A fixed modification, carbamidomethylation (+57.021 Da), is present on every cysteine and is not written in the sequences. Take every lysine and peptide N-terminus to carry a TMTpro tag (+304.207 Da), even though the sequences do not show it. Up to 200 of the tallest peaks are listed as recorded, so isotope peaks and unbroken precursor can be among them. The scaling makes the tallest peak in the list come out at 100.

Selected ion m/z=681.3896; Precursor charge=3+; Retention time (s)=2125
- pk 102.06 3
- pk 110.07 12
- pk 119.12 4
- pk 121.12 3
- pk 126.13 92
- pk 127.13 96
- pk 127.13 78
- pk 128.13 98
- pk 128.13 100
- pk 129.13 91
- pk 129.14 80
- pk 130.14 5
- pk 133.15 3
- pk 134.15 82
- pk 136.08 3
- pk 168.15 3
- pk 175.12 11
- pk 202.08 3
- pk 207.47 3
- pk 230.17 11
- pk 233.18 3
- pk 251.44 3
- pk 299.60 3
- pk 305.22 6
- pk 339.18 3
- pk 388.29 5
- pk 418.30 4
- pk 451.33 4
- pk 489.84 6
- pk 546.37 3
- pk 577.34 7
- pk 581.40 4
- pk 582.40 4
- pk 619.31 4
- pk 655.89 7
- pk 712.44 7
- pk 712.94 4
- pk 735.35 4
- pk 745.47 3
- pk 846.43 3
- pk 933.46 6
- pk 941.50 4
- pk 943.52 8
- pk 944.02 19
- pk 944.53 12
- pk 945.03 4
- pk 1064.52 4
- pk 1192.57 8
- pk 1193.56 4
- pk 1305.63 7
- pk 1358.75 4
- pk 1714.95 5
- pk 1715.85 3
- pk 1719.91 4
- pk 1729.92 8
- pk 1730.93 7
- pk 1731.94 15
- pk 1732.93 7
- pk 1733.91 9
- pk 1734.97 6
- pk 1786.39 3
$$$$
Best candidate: KIQMSNLMNQAR - 99%
Modifications: only the fixed ones; Precursor mass error: +2.3 ppm; Share of listed intensity explained: 77%; Bond coverage: 7 of 11; Protein match: V-type proton ATPase subunit E 1 (Atp6v1e1, P50518); Location: 69-80
Annotation:
- 128.13: tag reporter
- 128.13: tag reporter
- 127.13: tag reporter
- 126.13: tag reporter
- 129.13: tag reporter
- 134.15: tag reporter
- 129.14: tag reporter
- 127.13: tag reporter
- 175.12: y1+
- 1192.57: y10+
- 712.44: b7++
- 655.89: b6++
- 305.22: tag ion
- 489.84: b3++
- 933.46: y8+
- 130.14: tag reporter
- 712.94: b7++ iso1
- 846.43: y7+
- 133.15: tag reporter

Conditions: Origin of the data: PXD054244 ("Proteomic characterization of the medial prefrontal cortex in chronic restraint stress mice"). Taxon: Mus musculus. Conditions of this sample: material: medial prefrontal cortex. The peptides come from proteins digested with trypsin. The experiment used Orbitrap Fusion Lumos as its mass spectrometer.